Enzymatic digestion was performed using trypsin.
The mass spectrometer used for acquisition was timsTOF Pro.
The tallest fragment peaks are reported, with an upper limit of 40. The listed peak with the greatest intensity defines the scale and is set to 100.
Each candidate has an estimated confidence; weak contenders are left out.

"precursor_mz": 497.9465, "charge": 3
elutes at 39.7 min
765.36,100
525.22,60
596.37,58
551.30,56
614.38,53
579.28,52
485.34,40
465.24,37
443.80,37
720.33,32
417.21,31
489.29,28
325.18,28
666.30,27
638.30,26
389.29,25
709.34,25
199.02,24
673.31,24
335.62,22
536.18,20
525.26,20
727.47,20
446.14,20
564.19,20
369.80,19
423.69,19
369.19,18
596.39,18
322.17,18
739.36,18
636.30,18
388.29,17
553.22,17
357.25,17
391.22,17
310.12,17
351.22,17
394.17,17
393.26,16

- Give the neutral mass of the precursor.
  1490.818 Da, which is the difference m/z − 1.00728 multiplied by 3.

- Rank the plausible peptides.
  VLHDNWIEPLKK, very strong

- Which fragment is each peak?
  388.29: y_3+
485.34: y_4+
614.38: y_5+
727.47: y_6+
465.24: b_4+
579.28: b_5+
765.36: b_6+
596.37: y_5-H2O+
553.22: internal-HDNW

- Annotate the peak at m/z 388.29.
  m/z 388.29 = y_3+; the last 3 residues (LKK), charge 1+.

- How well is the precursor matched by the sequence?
  The m/z should be 497.9488 in theory, so the error is -4.6 ppm.